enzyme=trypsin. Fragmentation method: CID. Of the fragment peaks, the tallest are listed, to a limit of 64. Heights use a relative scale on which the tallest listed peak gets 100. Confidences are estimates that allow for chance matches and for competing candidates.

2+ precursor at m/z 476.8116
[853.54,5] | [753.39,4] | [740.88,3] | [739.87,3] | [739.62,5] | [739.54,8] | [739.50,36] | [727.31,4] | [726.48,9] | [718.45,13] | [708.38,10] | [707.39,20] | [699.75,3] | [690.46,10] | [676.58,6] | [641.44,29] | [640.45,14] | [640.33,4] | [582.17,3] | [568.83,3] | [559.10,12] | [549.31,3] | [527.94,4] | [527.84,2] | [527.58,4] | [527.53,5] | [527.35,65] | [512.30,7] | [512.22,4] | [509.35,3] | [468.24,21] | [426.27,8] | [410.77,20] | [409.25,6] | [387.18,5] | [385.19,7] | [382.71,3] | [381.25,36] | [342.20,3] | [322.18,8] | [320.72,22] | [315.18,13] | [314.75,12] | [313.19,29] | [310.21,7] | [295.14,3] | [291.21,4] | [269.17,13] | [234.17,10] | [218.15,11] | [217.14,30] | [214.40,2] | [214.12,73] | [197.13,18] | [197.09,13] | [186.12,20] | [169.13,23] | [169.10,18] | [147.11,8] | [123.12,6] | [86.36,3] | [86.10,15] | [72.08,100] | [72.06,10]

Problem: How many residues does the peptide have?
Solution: Number of residues: 9.

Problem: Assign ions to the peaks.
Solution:
ion	m/z
y1	147.11
y2	218.15
y5	527.35
y6	640.45
y6++	320.72
y7	739.50
y8	853.54
b2	214.12
b3	313.19
b4	426.27
b2-NH3	197.09
b4-NH3	409.25
b7-NH3	718.45
a2	186.12
internal PV-CO	169.13
internal PV	197.13
internal VIP	310.21
internal PVIA	381.25
immonium V	72.08
immonium L/I	86.10

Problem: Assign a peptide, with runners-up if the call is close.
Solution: VNVIPVIAK
Confidence in the match: firm, 99%

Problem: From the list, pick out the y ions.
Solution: y1, y2, y5, y6, y7 and y8.